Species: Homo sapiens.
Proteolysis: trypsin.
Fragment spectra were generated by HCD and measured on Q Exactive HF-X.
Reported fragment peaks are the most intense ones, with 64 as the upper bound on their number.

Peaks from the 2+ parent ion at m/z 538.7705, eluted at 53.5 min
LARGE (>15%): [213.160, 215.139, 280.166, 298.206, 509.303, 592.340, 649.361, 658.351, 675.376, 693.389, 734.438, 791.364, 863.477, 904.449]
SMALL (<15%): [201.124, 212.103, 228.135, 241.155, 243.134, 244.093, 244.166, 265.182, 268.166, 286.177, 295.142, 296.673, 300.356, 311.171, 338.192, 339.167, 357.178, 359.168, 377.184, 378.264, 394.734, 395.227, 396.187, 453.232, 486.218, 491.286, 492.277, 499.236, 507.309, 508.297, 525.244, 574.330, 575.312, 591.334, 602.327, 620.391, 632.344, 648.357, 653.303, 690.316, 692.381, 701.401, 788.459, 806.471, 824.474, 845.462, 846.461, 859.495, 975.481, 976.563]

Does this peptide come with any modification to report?
Yes, this peptide has phosphorylation on T5 and a SILAC label on K9.

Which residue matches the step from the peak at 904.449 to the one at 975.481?
The residue mass of alanine (A) is 71.037, which matches the gap of 71.032.

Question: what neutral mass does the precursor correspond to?
1075.526 Da, obtained as 2 × (m/z − 1.00728).

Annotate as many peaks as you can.
212.103 -> PN internal; 215.139 -> IT internal; 268.166 -> b3-H2O+; 286.177 -> b3+; 296.673 -> y5-H3PO4++; 298.206 -> y2+; 395.227 -> y3-NH3+; 396.187 -> y6++; 492.277 -> y4-NH3+; 509.303 -> y4+; 592.340 -> y5-H3PO4+; 690.316 -> y5+; 693.389 -> y6-H3PO4+; 791.364 -> y6+; 806.471 -> y7-H3PO4+; 904.449 -> y7+; 975.481 -> y8+

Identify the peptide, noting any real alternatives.
TAITT(+79.97)PNFK(+4.03)
Probability correct: 99%
Competing matches: none close

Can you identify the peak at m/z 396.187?
You are looking at y6++ at m/z 396.187, which corresponds to the last 6 residues (TTPNFK), charge 2+.

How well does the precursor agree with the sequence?
Since the calculated m/z is 538.7699, the error works out to +1.1 ppm.

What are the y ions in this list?
y2, y4, y5, y6, y7 and y8.

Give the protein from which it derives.
Nucleolar and spindle-associated protein 1 (NUSAP1, Q9BXS6), residues 178 to 186.